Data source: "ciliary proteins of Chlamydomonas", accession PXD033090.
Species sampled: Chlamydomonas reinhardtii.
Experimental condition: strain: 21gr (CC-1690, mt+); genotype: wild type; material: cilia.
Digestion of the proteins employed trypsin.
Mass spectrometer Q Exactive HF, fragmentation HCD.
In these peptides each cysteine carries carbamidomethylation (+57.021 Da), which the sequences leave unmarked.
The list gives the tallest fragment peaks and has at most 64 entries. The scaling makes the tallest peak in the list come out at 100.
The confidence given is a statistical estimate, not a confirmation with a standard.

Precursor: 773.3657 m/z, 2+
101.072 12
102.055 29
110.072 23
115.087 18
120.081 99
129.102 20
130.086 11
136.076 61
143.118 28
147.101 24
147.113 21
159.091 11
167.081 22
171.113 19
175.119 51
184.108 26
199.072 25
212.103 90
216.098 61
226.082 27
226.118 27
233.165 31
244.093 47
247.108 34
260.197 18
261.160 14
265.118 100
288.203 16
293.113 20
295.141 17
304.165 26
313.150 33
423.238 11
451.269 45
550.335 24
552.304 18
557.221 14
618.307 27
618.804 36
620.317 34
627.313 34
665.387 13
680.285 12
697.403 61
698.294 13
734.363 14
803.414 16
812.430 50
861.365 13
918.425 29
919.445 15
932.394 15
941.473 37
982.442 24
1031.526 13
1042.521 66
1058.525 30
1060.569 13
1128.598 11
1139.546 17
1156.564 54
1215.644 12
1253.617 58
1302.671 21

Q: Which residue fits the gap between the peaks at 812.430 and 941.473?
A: Gap of 129.043 observed, consistent with residue mass 129.043 for glutamate (E).

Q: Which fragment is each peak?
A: 175.119 -> y1 +R, 288.203 -> y2 +L, 451.269 -> y3 +Y, 550.335 -> y4 +V, 697.403 -> y5 +F, 812.430 -> y6 +D, 941.473 -> y7 +E, 1042.521 -> y8 +T, 1156.564 -> y9 +N, 1253.617 -> y10 +P, 627.313 -> y10++, 293.113 -> b2 +EY, 1139.546 -> y9-NH3, 618.307 -> y10-H2O++, 618.804 -> y10-NH3++, 102.055 -> a1, 265.118 -> a2, 184.108 -> PN-CO internal, 212.103 -> PN internal, 216.098 -> NT internal, 295.141 -> PNT-H2O internal, 313.150 -> PNT internal, 557.221 -> PNTED internal, 120.081 -> immonium F, 136.076 -> immonium Y

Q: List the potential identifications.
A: EYPNTEDFVYLR [99%]

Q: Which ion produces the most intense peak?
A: m/z 265.118 corresponds to a2, i.e. the first 2 residues (EY), charge 1+, minus CO.

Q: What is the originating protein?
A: AAA+ ATPase domain-containing protein (CHLRE_14g627576v5, A0A2K3CYE9), residues 162 to 173.

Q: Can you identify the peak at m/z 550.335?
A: The m/z 550.335 peak is y4, meaning the last 4 residues (VYLR), charge 1+.

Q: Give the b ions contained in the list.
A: b2.